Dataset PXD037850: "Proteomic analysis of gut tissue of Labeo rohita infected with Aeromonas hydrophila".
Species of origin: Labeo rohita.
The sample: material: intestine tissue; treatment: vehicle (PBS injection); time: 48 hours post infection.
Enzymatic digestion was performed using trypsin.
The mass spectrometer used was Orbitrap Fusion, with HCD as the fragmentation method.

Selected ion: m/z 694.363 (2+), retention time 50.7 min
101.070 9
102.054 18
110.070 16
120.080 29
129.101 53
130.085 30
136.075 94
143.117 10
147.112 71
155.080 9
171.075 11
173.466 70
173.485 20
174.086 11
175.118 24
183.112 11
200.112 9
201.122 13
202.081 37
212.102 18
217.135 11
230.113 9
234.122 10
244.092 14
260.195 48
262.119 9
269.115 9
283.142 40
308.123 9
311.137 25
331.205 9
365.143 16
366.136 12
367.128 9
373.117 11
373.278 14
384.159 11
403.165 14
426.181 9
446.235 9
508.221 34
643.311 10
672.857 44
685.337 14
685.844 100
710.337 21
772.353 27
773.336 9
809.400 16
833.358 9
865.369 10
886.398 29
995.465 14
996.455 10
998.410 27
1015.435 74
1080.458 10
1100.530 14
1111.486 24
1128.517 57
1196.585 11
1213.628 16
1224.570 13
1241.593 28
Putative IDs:
- [Carbamyl]-RLESNENELLK (0.65)
Neutral mass: 1386.711 Da
What each peak is:
precursor-NH3^2 685.844
b8 1015.435
y1 147.112
b9 1128.517
y1-H2O 129.101
y2 260.195
int. SN 202.081
b8^2 508.221
y1-NH3 130.085
b7 886.398
b10 1241.593
b8-NH3 998.410
b6 772.353
b9-NH3 1111.486
immonium E 102.054
y3 373.278
int. NE 244.092
a9 1100.530
b10-NH3 1224.570
int. SN-CO 174.086
b5 643.311
b1 200.112